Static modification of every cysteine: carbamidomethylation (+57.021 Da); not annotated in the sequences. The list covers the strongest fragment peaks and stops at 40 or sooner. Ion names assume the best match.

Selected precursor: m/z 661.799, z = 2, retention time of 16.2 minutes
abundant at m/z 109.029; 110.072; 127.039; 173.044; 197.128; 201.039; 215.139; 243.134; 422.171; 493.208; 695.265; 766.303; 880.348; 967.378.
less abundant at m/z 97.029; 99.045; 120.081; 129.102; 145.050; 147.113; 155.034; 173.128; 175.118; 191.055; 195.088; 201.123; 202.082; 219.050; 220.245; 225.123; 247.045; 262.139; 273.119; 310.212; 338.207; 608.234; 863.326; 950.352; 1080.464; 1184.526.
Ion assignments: 129.102: y1-18, 147.113: y1, 173.128: internal IS-28, 201.123: internal IS, 202.082: internal SN, 215.139: a2, 225.123: b2-18, 243.134: b2, 262.139: y2, 273.119: internal SNA, 338.207: b3-18, 422.171: y3, 493.208: y4, 608.234: y5, 695.265: y6, 766.303: y7, 863.326: y8-17, 880.348: y8, 950.352: y9-17, 967.378: y9, 1080.464: y10
Suggested sequence: ELISNASDACDK 99%
PTMs: only the fixed ones | Cleavages seen: 10 of 11 | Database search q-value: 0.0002 | From protein: Heat shock protein 90, putative (PF3D7_1443900, Q8IL32) | Residues: 129-140 | Residues the ladder does not order: E1-L2

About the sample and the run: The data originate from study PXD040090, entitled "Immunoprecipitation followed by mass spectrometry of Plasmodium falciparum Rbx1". Source organism: Plasmodium falciparum 3D7. Recorded for this sample: treatment: Myc-Trap immunoprecipitation; extract: anti-Myc immunoprecipitate eluate. Proteins were digested with trypsin. The instrument was Q Exactive HF, and the fragmentation method was HCD.